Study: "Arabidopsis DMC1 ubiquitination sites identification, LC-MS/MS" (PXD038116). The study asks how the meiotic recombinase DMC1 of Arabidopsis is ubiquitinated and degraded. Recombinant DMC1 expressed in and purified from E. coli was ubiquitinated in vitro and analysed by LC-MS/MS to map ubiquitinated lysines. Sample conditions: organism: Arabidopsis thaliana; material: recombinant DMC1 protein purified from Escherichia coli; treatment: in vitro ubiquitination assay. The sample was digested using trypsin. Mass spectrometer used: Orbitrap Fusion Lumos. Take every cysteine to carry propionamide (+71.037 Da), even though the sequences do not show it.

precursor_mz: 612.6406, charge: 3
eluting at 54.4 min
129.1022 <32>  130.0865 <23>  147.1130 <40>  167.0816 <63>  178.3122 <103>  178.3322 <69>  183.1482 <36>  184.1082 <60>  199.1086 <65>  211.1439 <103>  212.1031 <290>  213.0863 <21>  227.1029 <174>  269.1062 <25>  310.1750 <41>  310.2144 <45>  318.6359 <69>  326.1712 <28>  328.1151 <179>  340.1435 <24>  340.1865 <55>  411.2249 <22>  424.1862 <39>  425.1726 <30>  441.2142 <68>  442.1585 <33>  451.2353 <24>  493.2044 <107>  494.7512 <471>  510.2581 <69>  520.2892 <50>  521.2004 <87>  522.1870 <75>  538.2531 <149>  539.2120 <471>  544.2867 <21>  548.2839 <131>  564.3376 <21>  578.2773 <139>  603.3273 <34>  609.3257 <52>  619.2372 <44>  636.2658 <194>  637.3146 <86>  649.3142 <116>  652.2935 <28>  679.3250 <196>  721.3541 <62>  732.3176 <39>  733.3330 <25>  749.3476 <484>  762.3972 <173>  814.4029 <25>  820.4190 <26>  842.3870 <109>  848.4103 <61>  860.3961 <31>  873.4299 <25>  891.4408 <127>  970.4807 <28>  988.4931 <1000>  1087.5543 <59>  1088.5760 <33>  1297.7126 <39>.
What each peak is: 147.1130 (y1 +K), 310.1750 (y2 +Y), 441.2142 (y3 +M), 578.2773 (y4 +H), 649.3142 (y5 +A), 762.3972 (y6 +I), 891.4408 (y7 +E), 988.4931 (y8 +P), 494.7512 (y8++), 1087.5543 (y9 +V), 544.2867 (y9++), 1297.7126 (y11 +PL), 212.1031 (b2 +PN), 424.1862 (b4 +PD), 539.2120 (b5 +D), 636.2658 (b6 +P), 749.3476 (b7 +L), 848.4103 (b8 +V), 129.1022 (y1-H2O), 130.0865 (y1-NH3), 873.4299 (y7-H2O), 970.4807 (y8-H2O), 521.2004 (b5-H2O), 522.1870 (b5-NH3), 619.2372 (b6-NH3), 732.3176 (b7-NH3), 184.1082 (a2), 721.3541 (a7), 820.4190 (a8), 183.1482 (int. PL-CO), 199.1086 (int. PE-CO), 211.1439 (int. PL), 213.0863 (int. PD), 227.1029 (int. PE), 269.1062 (int. HM), 310.2144 (int. PLV), 326.1712 (int. DPL), 328.1151 (int. PDD), 340.1435 (int. AHM), 340.1865 (int. PEI), 411.2249 (int. PEIA), 442.1585 (int. NPDD), 538.2531 (int. PDDPL), 548.2839 (int. PEIAH), 679.3250 (int. PEIAHM)
Candidates:
1. PNPDDPLVPEIAHMYK (prob. 0.99)
PTMs: none
Chemical formula: C83H126N20O25S
Precursor mass error: +4.1 ppm
Bonds covered: 13 of 15
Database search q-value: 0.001
Observed mass: 1834.900 Da
Order not fixed by the main ion series: P1-N2, P3-D4